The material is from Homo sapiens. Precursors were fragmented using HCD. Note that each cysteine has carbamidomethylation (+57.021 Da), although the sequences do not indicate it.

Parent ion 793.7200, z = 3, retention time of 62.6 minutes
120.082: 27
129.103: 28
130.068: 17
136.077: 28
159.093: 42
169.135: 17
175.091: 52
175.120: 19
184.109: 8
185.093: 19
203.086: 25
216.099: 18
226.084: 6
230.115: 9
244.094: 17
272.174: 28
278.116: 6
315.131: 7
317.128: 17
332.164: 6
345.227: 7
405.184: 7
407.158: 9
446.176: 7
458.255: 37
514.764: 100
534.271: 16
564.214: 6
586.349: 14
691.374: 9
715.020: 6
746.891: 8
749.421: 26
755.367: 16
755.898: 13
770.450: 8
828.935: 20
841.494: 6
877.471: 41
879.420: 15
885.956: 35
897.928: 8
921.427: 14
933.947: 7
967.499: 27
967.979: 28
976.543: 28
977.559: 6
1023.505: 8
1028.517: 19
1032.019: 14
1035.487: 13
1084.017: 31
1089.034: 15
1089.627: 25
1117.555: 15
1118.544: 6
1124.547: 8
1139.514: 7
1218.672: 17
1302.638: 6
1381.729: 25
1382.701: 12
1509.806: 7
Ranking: {"MANEYNFQYELVQYKWPR": "99%"}
Mods: none
Mass error: +9.6 ppm
Share of listed intensity explained: 58%
Protein match: UDP-glucose:glycoprotein glucosyltransferase 1 (UGGT1, Q9NYU2)
Location: 1306-1323
Order not shown by the fragments: none
Matched peaks: 120.082 F immonium, 136.077 Y immonium, 159.093 W immonium, 175.091 a2+, 175.120 y1+, 203.086 b2+, 216.099 NE-CO internal, 226.084 NE-H2O internal, 244.094 NE internal, 272.174 y2+, 278.116 YN internal, 315.131 ANE internal, 317.128 b3+, 407.158 NEY internal, 446.176 b4+, 458.255 y3+, 586.349 y4+, 691.374 y10++, 746.891 y11-NH3++, 749.421 y5+, 828.935 y12++, 877.471 y6+, 885.956 y13++, 967.499 y14++, 976.543 y7+, 1023.505 y15-NH3++, 1032.019 y15++, 1089.034 y16++, 1089.627 y8+, 1124.547 y17++, 1218.672 y9+, 1381.729 y10+, 1509.806 y11+